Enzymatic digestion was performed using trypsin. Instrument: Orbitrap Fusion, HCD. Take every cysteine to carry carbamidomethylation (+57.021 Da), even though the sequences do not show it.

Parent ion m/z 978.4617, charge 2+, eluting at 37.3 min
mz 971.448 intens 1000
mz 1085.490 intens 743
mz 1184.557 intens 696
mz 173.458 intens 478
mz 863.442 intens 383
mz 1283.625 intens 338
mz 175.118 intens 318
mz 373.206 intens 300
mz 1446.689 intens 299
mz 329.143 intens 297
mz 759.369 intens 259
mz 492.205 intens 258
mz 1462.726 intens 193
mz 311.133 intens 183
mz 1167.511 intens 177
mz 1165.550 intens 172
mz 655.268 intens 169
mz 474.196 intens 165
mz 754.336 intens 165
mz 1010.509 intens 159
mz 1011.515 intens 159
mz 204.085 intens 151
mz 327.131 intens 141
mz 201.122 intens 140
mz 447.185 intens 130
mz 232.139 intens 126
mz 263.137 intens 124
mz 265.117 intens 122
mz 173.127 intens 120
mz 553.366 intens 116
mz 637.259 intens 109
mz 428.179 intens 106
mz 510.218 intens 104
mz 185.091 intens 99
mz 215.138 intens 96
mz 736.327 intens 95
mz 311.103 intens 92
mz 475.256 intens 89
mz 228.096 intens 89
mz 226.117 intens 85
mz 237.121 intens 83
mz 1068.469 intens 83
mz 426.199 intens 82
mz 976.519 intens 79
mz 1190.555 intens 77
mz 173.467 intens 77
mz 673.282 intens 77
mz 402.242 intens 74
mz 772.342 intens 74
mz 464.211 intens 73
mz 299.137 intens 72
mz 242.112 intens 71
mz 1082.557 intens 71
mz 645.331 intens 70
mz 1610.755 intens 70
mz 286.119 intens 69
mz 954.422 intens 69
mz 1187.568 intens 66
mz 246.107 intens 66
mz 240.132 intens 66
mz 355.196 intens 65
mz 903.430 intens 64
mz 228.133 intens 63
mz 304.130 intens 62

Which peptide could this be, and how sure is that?
SGTTYYVVNPDNNENLR
Est. probability: 99%

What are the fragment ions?
175.118 -> y1, 402.242 -> y3, 645.331 -> y5, 759.369 -> y6, 971.448 -> y8, 1085.490 -> y9, 1184.557 -> y10, 1283.625 -> y11, 1446.689 -> y12, 246.107 -> b3, 510.218 -> b5, 673.282 -> b6, 772.342 -> b7, 954.422 -> y8-NH3, 1068.469 -> y9-NH3, 228.096 -> b3-H2O, 329.143 -> b4-H2O, 492.205 -> b5-H2O, 655.268 -> b6-H2O, 754.336 -> b7-H2O, 228.133 -> internal NL, 237.121 -> internal TY-CO, 263.137 -> internal YV, 265.117 -> internal TY, 299.137 -> internal YY-CO, 327.131 -> internal YY, 426.199 -> internal YYV, 428.179 -> internal TYY

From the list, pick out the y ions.
y1, y3, y5, y6, y8, y9, y10, y11 and y12.

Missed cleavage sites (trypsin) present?
Zero.